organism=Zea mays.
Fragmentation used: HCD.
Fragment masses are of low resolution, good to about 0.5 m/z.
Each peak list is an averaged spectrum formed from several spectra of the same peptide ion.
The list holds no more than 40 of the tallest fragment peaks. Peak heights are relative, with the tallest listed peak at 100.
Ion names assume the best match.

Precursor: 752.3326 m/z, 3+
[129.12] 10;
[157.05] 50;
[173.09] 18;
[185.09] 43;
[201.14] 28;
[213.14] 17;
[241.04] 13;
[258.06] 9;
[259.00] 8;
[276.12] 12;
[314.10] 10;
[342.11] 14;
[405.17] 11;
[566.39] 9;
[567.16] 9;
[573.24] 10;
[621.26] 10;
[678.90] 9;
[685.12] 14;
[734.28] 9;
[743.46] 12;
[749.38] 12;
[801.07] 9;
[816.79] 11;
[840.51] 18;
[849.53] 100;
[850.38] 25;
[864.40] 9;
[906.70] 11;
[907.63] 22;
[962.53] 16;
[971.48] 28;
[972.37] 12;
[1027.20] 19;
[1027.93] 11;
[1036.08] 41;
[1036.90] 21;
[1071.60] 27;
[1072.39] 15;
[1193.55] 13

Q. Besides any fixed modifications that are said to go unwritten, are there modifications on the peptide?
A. Nope.

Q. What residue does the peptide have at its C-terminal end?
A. It is lysine (K).

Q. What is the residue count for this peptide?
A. It contains 19 residues.

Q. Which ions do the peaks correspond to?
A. [(276.12, "y2+"), (405.17, "y3+"), (621.26, "y5+"), (749.38, "y6+"), (864.40, "y7+"), (1193.55, "y10+"), (678.90, "y11++"), (743.46, "y12++"), (801.07, "y13++"), (849.53, "y14++"), (906.70, "y15++"), (971.48, "y16++"), (1036.08, "y17++"), (1071.60, "y18++"), (185.09, "b2+"), (314.10, "b3+"), (129.12, "y1-H2O+"), (258.06, "y2-H2O+"), (734.28, "y12-H2O++"), (840.51, "y14-H2O++"), (962.53, "y16-H2O++"), (566.39, "b10-H2O++"), (157.05, "a2+")]

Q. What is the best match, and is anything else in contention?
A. LAEEDPDEYSNKDKTDEEK
Certainty: 0.99